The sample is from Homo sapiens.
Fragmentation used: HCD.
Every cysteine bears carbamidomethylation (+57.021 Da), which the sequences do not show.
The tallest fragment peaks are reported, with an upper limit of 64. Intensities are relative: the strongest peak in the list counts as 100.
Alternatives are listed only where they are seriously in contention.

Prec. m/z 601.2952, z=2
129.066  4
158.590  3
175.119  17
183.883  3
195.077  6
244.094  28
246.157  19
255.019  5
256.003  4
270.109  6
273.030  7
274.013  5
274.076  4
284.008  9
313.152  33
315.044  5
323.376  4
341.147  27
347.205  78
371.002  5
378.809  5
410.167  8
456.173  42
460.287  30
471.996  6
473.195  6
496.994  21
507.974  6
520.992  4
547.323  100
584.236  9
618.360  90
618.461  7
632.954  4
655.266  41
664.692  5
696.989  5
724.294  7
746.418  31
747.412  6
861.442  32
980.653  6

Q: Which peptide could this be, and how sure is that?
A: [-17.0265]-QTGADQASITAR
Reliability: very strong, 99%

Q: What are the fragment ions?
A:
ion	m/z
y1	175.119
y2	246.157
y3	347.205
y4	460.287
y5	547.323
y6	618.360
y7	746.418
y8	861.442
b3	270.109
b4	341.147
b5	456.173
b6	584.236
b7	655.266
b2-H2O	195.077
b8-H2O	724.294
a4	313.152
int(GA)	129.066
int(DQ)	244.094

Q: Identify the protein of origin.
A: Diablo IAP-binding mitochondrial protein (DIABLO, Q9NR28), residues 173 to 184.

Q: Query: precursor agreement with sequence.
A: Calculation gives m/z 601.2940, hence an error of +2.0 ppm.

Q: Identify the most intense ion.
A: Peak m/z 547.323 -> y5: the last 5 residues (SITAR), charge 1+.